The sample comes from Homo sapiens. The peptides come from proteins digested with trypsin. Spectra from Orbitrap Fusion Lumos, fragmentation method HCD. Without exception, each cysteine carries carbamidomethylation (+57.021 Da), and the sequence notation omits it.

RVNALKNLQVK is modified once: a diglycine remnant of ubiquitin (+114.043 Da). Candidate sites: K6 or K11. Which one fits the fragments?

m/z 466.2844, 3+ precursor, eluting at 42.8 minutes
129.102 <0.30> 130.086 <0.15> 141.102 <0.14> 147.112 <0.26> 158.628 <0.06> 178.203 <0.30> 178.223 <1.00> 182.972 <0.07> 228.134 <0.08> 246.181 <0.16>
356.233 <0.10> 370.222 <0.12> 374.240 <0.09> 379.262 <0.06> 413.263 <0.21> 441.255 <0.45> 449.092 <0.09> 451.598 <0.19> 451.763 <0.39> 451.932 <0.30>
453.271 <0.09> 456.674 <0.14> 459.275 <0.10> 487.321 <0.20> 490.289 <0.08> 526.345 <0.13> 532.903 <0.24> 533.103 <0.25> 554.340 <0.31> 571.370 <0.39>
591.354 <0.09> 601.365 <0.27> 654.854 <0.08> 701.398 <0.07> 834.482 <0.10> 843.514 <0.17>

Supporting ion data: y(1) at 147.112, y(2) at 246.181 and y(4) at 487.321. Fit: K6, not K11. The peptide is RVNALK[GG]NLQVK, with the modification on K6.

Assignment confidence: 99%
Matched peaks: y(1) +K at 147.112, y(2) +V at 246.181, y(3) +Q at 374.240, y(4) +L at 487.321, y(5) +N at 601.365, y(6) +K[GG] at 843.514, b(3) +RVN at 370.222, b(4) +A at 441.255, b(5) +L at 554.340, y(1)-H2O at 129.102, y(1)-NH3 at 130.086, a(4) at 413.263, a(5) at 526.345